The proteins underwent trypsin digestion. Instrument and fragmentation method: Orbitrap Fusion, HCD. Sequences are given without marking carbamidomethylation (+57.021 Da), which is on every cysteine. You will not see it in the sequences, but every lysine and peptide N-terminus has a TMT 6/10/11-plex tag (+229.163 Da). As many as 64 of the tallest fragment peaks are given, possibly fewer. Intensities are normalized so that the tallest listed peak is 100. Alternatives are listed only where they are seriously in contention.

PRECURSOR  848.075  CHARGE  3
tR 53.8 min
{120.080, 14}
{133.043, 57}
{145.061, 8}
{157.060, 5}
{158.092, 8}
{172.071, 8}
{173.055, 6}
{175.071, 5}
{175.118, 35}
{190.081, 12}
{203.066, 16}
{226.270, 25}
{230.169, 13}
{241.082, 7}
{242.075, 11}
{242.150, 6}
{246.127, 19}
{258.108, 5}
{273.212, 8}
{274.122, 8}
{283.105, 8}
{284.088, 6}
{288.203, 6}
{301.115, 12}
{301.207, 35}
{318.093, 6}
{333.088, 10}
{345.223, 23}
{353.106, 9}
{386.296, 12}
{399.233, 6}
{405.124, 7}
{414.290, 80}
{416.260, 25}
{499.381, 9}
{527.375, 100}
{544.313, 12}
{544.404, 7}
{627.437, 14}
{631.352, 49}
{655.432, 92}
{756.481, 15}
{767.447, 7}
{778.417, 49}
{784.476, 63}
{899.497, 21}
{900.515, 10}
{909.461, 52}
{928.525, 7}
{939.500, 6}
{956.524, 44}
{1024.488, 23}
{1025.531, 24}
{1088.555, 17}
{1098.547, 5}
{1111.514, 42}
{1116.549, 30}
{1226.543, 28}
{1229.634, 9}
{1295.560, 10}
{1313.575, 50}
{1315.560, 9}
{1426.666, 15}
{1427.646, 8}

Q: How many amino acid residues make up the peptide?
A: It contains 21 residues.

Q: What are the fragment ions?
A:
m/z 175.118: y1 +R
m/z 288.203: y2 +L
m/z 345.223: y3 +G
m/z 416.260: y4 +A
m/z 544.313: y5 +Q
m/z 631.352: y6 +S
m/z 778.417: y7 +F
m/z 909.461: y8 +M
m/z 1024.488: y9 +D
m/z 1111.514: y10 +S
m/z 1226.543: y11 +D
m/z 1313.575: y12 +S
m/z 1426.666: y13 +L
m/z 301.207: b1 +A
m/z 414.290: b2 +I
m/z 527.375: b3 +L
m/z 655.432: b4 +Q
m/z 784.476: b5 +E
m/z 899.497: b6 +N[+0.9840]
m/z 956.524: b7 +G
m/z 1116.549: b8 +C
m/z 1229.634: b9 +L
m/z 158.092: y1-NH3
m/z 399.233: y4-NH3
m/z 1295.560: y12-H2O
m/z 767.447: b5-NH3
m/z 939.500: b7-NH3
m/z 1098.547: b8-H2O
m/z 273.212: a1
m/z 386.296: a2
m/z 499.381: a3
m/z 627.437: a4
m/z 756.481: a5
m/z 928.525: a7
m/z 1088.555: a8
m/z 145.061: int(N[+0.9840]G-CO)
m/z 173.055: int(N[+0.9840]G)
m/z 175.071: int(SD-CO)
m/z 203.066: int(SD)
m/z 242.150: int(LQ)
m/z 246.127: int(CL-CO)
m/z 258.108: int(QE)
m/z 274.122: int(CL)
m/z 318.093: int(DSD)
m/z 333.088: int(N[+0.9840]GC)
m/z 405.124: int(SDSD)
m/z 120.080: F immonium
m/z 133.043: C(cam) immonium
m/z 230.169: cleaved tag

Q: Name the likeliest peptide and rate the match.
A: AILQEN[+0.9840]GCLSDSDMFSQAGLR
P(correct): 99%
Other possibilities: n/a

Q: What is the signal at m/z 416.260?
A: The ion y4 gives the peak at m/z 416.260; it corresponds to the last 4 residues (AGLR), charge 1+.